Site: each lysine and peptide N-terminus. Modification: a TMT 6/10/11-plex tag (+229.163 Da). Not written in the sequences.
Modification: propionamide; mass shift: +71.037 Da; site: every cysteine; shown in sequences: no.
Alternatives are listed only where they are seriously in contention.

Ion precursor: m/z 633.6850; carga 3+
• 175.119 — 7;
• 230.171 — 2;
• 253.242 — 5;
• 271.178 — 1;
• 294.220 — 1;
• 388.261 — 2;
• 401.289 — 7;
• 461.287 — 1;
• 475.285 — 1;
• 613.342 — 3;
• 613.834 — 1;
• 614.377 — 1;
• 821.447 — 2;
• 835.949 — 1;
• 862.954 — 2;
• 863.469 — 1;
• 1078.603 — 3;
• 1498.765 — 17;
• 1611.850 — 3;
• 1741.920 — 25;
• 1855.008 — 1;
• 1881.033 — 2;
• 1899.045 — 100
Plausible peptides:
1. KTSCEFTGDILR, 99%
Formula: C77[13C]8H141N19[15N]2O25S
Matched intensity: 79%
Cleavages seen: 8 of 11
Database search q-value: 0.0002
Protein's organism: Mus musculus
Order not shown by the fragments: T2-S3, T7-D9
Fragment annotation: 175.119 = y1 | 230.171 = whole tag | 271.178 = y2-NH3 | 294.220 = b1^2 | 388.261 = b3^2 | 401.289 = y3 | 475.285 = b4^2 | 613.342 = b6^2 | 821.447 = y7 | 862.954 = b11^2 | 1078.603 = b5 | 1498.765 = b9 | 1611.850 = b10 | 1899.045 = precursor

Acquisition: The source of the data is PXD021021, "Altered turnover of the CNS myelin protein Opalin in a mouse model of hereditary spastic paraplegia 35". Source species: Mus musculus. The sample: material: brain myelin; mixed conditions: wild type and FA2H knockout at 6, 13 and 17 months. Proteolytic enzyme: trypsin. Instrument | LTQ Orbitrap Velos. Charge deconvolution was applied to those fragments whose charge was readable.